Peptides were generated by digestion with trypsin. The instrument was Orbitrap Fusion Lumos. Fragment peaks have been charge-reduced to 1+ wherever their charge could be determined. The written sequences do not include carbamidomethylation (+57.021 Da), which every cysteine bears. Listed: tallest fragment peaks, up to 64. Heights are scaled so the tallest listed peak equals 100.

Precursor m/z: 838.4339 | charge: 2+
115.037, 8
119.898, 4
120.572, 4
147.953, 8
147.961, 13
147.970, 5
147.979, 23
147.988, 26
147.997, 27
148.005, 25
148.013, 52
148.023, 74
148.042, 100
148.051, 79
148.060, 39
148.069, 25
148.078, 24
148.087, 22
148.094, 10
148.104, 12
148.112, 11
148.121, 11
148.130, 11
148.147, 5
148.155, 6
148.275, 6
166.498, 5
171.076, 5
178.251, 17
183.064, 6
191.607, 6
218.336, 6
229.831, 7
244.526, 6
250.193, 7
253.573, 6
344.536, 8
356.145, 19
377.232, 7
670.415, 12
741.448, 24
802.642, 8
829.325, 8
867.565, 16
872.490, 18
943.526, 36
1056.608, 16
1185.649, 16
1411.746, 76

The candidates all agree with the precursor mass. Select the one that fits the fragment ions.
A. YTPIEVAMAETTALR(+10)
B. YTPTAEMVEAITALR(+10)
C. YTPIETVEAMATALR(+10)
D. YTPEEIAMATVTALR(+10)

D.

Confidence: confident, 99%
What each peak is: 670.415 -> y6, 741.448 -> y7, 872.490 -> y8, 943.526 -> y9, 1056.608 -> y10, 1185.649 -> y11, 1411.746 -> y13, 356.145 -> int. PEE